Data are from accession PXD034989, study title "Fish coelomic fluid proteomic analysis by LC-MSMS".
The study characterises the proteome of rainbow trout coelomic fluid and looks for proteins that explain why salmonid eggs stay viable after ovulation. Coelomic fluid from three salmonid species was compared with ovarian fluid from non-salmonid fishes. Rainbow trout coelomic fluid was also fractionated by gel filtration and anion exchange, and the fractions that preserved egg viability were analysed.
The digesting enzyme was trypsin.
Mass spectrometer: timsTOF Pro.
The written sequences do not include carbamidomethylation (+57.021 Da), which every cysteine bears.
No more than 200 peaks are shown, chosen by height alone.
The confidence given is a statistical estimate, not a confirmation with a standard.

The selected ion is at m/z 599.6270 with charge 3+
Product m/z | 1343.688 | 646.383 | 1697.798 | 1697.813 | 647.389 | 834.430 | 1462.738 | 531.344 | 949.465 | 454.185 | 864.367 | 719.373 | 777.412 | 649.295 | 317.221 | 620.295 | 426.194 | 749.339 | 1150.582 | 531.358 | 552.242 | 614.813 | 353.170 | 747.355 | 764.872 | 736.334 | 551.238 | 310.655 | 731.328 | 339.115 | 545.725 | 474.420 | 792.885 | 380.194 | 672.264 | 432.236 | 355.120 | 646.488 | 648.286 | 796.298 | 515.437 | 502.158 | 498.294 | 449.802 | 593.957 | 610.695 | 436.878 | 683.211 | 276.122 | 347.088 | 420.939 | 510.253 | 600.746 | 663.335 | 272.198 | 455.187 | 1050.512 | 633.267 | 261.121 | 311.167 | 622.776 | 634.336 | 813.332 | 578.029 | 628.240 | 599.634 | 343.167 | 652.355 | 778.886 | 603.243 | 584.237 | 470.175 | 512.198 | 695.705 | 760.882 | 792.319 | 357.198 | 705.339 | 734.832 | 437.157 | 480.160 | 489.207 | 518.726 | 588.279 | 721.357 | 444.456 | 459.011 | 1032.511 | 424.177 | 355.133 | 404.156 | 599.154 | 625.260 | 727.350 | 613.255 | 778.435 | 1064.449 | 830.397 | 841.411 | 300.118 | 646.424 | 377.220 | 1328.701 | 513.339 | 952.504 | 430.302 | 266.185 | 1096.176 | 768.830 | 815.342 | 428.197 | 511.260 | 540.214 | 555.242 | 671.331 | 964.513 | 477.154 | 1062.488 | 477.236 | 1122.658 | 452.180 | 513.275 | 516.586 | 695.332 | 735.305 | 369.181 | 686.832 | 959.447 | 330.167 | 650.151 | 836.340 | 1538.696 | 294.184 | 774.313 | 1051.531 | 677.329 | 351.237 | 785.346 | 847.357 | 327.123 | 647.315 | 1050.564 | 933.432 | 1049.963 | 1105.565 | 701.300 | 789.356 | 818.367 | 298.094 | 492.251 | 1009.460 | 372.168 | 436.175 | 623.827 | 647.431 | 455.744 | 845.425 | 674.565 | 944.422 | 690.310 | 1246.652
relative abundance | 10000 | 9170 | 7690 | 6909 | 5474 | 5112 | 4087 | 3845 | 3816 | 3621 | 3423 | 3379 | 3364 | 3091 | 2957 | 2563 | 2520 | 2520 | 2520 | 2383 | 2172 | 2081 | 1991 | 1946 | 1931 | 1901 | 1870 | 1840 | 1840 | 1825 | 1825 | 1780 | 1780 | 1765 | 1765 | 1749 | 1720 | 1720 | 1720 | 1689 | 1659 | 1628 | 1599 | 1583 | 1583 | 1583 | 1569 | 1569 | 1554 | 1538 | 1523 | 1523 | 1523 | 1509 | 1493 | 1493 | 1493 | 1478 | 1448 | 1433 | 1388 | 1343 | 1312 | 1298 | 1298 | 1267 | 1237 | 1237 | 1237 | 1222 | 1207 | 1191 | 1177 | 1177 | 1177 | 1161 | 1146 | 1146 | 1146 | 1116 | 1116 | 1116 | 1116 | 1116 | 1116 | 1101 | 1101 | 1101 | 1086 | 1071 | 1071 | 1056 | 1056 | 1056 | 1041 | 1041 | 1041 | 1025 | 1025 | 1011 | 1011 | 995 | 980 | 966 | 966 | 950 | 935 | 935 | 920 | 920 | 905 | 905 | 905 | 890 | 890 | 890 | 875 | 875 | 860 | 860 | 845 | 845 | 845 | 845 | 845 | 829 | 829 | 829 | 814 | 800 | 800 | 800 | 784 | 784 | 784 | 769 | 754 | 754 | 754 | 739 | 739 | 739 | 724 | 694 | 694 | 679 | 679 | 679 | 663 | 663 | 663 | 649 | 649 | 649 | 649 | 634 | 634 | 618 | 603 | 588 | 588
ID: VCGHPPVTDGMDTLGLK, secure
Formula: C76H125N21O25S2
Monoisotopic mass: 1795.8597 Da
Error: -0.3 ppm
Cleavages seen: 12 of 16
Order not fixed by the main ion series: C2-H4, G15-K17
Fragment assignments: {"317.221": "y3", "430.302": "y4", "531.344": "y5", "646.383": "y6", "777.412": "y7", "834.430": "y8", "949.465": "y9", "1050.512": "y10", "1246.652": "y12", "623.827": "y12^2", "1343.688": "y13", "1697.798": "y16", "454.185": "b4", "551.238": "b5", "276.122": "b5^2", "648.286": "b6", "747.355": "b7", "513.339": "y5-18", "1032.511": "y10-18", "614.813": "y12-18^2", "663.335": "y13-18^2", "1462.738": "y14-18", "760.882": "y15-17^2", "436.175": "b4-18", "830.397": "b8-18", "426.194": "a4", "620.295": "a6", "593.957": "prec-17^3", "330.167": "internal-DTL", "355.120": "internal-CGH", "510.253": "internal-PPVTD", "455.187": "b4+i", "511.260": "internal-PPVTD+i"}